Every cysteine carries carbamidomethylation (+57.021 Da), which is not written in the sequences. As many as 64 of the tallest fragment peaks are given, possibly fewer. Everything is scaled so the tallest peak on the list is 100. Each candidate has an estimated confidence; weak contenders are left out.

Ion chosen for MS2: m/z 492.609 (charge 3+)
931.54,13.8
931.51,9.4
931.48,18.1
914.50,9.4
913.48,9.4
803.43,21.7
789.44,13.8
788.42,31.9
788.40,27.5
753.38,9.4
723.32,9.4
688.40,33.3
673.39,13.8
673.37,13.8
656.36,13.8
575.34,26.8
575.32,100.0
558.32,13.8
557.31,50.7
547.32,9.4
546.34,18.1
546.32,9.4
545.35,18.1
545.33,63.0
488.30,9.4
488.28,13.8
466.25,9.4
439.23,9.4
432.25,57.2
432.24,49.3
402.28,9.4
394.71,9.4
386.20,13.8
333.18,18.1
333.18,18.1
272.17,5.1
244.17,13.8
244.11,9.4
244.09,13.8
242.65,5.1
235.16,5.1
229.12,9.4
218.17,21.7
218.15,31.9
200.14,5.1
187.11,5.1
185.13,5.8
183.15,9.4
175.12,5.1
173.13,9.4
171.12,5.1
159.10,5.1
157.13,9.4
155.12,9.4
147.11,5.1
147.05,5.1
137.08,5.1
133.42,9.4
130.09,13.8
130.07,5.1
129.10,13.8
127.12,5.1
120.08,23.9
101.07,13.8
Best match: [+26.0157]-KYGLSIDQLVDAK
Match probability: 80%
Also possible: none
Precursor neutral mass: 1474.805 Da
Fragment annotation: y1 = 147.11 | y2 = 218.15 | y3 = 333.18 | y4 = 432.24 | y5 = 545.33 | y6 = 673.39 | y7 = 788.42 | y7^2 = 394.71 | b1 = 155.12 | b4 = 488.28 | b5 = 575.32 | b6 = 688.40 | b7 = 803.43 | b8 = 931.48 | b8^2 = 466.25 | y1-H2O = 129.10 | y1-NH3 = 130.09 | y2-H2O = 200.14 | y6-NH3 = 656.36 | y7-NH3^2 = 386.20 | b5-H2O = 557.31 | b8-H2O = 913.48 | a1 = 127.12 | a5 = 547.32 | internal ID = 229.12 | internal DQ = 244.09 | Q immonium = 101.07 | y5 13C = 546.32 | y5 13C = 546.34 | b8-H2O 13C = 914.50

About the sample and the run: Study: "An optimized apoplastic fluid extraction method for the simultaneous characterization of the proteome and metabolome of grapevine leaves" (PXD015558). The material is from Vitis vinifera. Recorded for this sample: material: leaf apoplastic fluid; extract: apoplastic proteins, methanol/ammonium acetate precipitated, in-gel trypsin digest. Digestion protease: trypsin. Spectrometer: TripleTOF 6600.